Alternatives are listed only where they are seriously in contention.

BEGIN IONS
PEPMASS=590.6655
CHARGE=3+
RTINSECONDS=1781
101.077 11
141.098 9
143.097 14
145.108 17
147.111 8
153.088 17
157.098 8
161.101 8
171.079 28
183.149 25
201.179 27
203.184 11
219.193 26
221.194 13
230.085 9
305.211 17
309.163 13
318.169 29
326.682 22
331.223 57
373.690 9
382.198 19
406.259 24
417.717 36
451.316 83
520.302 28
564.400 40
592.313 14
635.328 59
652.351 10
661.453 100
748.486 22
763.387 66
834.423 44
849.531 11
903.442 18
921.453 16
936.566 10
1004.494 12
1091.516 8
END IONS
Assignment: [iTRAQ8plex]-TNDQATTSPVK[iTRAQ8plex]
Probability: 95%
Next best: -
Explained intensity: 33% | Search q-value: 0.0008 | Neutral mass: 1768.975 Da
Fragment matches:
305.211: cleaved tag
406.259: b(1)
451.316: y(1)
520.302: b(2)
635.328: b(3)
763.387: b(4)
834.423: b(5)
936.566: y(6)

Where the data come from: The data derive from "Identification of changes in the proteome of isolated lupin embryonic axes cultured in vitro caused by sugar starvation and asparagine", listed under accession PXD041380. The study's record names Lupinus albus and Lupinus mutabilis. Experimental condition: material: embryonic axes; time: 96 h in vitro culture; medium: Heller medium. Digestion: trypsin. The instrument in this experiment was Q Exactive.